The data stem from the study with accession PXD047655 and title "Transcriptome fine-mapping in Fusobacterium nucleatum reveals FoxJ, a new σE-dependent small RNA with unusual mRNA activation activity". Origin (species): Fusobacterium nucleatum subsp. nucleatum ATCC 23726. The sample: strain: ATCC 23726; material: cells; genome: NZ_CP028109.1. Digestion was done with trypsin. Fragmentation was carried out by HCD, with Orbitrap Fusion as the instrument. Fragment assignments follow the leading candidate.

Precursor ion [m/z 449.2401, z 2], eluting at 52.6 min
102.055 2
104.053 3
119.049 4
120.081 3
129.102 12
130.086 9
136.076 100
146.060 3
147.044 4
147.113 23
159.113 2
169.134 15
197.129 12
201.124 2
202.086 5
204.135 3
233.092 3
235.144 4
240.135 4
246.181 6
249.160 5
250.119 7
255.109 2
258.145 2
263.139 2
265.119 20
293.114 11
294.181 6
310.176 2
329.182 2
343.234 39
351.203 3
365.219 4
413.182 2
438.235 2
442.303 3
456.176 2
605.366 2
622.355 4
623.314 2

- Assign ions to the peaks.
  imm E: 102.055
y1-18: 129.102
y1-17: 130.086
imm Y: 136.076
y1: 147.113
internal VP-28: 169.134
internal VP: 197.129
internal YV-28: 235.144
y2: 246.181
internal YV: 263.139
a2: 265.119
b2: 293.114
y3: 343.234
y4: 442.303
b3: 456.176
y5: 605.366

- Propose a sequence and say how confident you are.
  YEYVPVK
Assignment confidence: very high

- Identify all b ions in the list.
  b2 and b3.